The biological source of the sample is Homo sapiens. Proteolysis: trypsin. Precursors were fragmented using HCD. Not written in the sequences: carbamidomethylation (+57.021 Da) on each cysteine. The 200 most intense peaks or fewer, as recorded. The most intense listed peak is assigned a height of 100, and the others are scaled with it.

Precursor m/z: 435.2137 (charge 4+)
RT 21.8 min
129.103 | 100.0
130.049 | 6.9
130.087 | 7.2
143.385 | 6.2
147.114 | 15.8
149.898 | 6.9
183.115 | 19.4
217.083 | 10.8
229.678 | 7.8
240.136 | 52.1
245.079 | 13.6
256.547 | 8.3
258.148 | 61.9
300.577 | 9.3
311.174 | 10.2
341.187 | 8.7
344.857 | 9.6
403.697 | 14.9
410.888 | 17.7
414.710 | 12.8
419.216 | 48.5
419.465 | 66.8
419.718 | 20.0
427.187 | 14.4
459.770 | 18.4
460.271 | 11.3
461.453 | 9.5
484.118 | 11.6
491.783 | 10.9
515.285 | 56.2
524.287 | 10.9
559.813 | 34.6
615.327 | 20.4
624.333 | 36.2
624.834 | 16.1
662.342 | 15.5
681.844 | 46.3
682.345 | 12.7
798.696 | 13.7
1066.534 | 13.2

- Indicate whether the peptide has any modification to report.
  Yes, the peptide bears oxidation on M1.

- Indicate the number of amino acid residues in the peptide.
  14 residues long.

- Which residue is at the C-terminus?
  K (lysine).

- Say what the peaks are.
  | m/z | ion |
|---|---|
| 147.114 | y1+ +K |
| 662.342 | y5+ |
| 459.770 | y7++ +KK |
| 524.287 | y8++ +E |
| 559.813 | y9++ +A |
| 624.333 | y10++ +E |
| 681.844 | y11++ +D |
| 129.103 | y1-H2O+ |
| 130.087 | y1-NH3+ |
| 258.148 | y2-H2O+ |
| 515.285 | y4-H2O+ |
| 615.327 | y10-H2O++ |
| 427.187 | b4-CH4SO+ |
| 419.216 | p-CH4SO++++ |
| 419.465 | p-CH4SO++++ isotope |
| 419.718 | p-CH4SO++++ 2nd isotope |
| 460.271 | y7++ isotope |
| 624.834 | y10++ isotope |
| 682.345 | y11++ isotope |

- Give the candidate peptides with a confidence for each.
  M[+15.9949]EVDEAEKKEEKEK
Estimated probability: 99%

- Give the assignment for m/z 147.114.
  m/z 147.114 is assigned as y1+, that is, the last residue (K), charge 1+.

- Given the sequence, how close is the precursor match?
  theoretical_mz=435.2107; error=+6.8 ppm.

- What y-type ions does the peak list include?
  y1, y5, y7, y8, y9, y10 and y11.

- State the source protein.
  26S proteasome non-ATPase regulatory subunit 1 (PSMD1, Q99460), residues 854 to 867.